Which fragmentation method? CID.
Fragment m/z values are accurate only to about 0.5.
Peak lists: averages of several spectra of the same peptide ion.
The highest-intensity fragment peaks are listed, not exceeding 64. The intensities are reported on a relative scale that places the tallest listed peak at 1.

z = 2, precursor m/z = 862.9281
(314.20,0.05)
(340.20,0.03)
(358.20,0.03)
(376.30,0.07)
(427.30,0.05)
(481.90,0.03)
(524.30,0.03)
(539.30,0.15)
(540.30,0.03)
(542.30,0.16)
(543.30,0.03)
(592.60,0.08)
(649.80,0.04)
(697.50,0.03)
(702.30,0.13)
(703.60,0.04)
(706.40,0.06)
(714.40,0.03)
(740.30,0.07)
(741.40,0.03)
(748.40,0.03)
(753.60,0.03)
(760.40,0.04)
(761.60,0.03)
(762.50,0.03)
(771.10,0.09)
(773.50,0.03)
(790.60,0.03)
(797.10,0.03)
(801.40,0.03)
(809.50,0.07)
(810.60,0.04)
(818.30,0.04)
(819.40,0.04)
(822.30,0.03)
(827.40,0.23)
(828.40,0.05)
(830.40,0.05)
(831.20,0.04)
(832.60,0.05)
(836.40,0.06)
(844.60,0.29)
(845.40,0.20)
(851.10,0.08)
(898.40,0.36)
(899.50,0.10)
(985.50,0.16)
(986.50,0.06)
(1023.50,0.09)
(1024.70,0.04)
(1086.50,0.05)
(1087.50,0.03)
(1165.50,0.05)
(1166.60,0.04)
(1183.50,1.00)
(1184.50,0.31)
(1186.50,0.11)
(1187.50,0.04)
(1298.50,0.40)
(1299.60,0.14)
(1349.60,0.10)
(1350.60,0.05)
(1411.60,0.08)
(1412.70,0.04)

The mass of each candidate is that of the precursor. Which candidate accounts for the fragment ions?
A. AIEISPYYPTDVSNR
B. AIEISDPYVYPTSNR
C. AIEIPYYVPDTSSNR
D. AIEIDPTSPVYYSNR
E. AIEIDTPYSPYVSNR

Option D. Per candidate, the matched b and y ions number 10 for A, 11 for B, 11 for C, 22 for D and 17 for E.

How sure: almost certain
Annotated peaks: b3 at 314.20, y3-H2O at 358.20, y3 at 376.30, b4 at 427.30, b5-H2O at 524.30, y4 at 539.30, y4 isotope at 540.30, b5 at 542.30, b5 isotope at 543.30, y11^2 at 649.80, y5 at 702.30, y12^2 at 706.40, b7 at 740.30, b7 isotope at 741.40, y13^2 at 771.10, y6 at 801.40, b8-H2O at 809.50, b8-H2O isotope at 810.60, b8 at 827.40, b8 isotope at 828.40, y7 at 898.40, y7 isotope at 899.50, y8 at 985.50, y8 isotope at 986.50, b10 at 1023.50, b10 isotope at 1024.70, y9 at 1086.50, y9 isotope at 1087.50, y10-H2O at 1165.50, y10 at 1183.50, y10 isotope at 1184.50, b11 at 1186.50, b11 isotope at 1187.50, y11 at 1298.50, y11 isotope at 1299.60, b12 at 1349.60, b12 isotope at 1350.60, y12 at 1411.60, y12 isotope at 1412.70